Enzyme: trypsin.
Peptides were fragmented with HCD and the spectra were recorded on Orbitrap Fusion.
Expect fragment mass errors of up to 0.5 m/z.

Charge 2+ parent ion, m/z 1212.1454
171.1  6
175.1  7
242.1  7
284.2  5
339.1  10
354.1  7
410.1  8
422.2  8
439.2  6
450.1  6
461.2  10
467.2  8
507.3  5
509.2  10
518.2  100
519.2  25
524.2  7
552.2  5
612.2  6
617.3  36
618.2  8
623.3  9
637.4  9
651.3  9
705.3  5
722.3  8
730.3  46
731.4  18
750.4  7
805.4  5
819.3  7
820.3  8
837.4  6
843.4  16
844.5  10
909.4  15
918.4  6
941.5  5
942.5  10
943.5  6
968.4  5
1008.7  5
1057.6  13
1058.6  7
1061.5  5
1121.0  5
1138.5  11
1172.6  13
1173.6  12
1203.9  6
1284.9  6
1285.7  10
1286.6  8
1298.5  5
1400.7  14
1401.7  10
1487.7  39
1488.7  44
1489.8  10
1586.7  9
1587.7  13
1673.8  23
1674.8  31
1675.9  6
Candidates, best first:
* VALQD(-18.01)AGLSVSDIDDVILVGGQTR (85%)
PTMs: dehydration on D5; Mass error: +2.4 ppm; Intensity explained: 73%; Measured neutral mass: 2422.276 Da
Assigned peaks:
m/z 518.2: y5
m/z 730.3: y7
m/z 1488.7: y14 M+1
m/z 1487.7: y14
m/z 617.3: y6
m/z 519.2: y5 M+1
m/z 1673.8: y16
m/z 731.4: y7 M+1
m/z 843.4: y8
m/z 1400.7: y13
m/z 1172.6: y11
m/z 1057.6: y10
m/z 1173.6: y11 M+1
m/z 1138.5: b12
m/z 509.2: b5
m/z 844.5: y8 M+1
m/z 461.2: y4
m/z 1401.7: y13 M+1
m/z 1285.7: y12
m/z 942.5: y9
m/z 637.4: b7
m/z 1586.7: y15
m/z 618.2: y6 M+1
m/z 722.3: a8
m/z 1286.6: y12 M+1
m/z 820.3: b9-NH3
m/z 1058.6: y10 M+1
m/z 819.3: b9-H2O
m/z 175.1: y1
m/z 750.4: b8
m/z 837.4: b9
m/z 918.4: b10-H2O
m/z 171.1: b2
m/z 943.5: y9 M+1
m/z 284.2: b3
m/z 1061.5: y21-H2O²⁺
m/z 552.2: a6